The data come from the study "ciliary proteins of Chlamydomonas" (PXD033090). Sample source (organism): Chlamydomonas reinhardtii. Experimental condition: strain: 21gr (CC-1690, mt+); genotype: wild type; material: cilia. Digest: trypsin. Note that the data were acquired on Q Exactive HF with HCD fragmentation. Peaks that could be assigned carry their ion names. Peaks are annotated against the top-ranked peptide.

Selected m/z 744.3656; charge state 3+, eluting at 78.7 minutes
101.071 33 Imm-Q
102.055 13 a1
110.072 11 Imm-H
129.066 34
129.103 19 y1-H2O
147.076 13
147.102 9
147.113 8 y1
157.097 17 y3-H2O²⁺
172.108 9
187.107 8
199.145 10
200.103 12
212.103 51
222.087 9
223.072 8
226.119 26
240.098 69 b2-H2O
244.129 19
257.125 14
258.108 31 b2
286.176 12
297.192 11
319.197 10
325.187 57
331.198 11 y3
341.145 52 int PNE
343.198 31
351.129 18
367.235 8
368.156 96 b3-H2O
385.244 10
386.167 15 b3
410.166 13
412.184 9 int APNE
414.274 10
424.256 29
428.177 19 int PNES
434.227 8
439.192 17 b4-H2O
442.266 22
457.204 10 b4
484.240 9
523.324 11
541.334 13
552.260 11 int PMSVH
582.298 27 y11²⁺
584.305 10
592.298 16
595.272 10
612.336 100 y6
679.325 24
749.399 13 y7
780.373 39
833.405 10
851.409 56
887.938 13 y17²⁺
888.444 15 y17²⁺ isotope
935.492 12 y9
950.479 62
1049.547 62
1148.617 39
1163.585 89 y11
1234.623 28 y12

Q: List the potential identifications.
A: EQQAPNESLAPMSVHPPSPSK
Certainty: 0.99

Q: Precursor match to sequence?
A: The error is +2.7 ppm, given a calculated m/z of 744.3636.

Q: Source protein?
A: Uncharacterized protein (CHLRE_10g450450v5, A0A2K3DB52), residues 354 to 374.

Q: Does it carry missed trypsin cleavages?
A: The peptide contains none.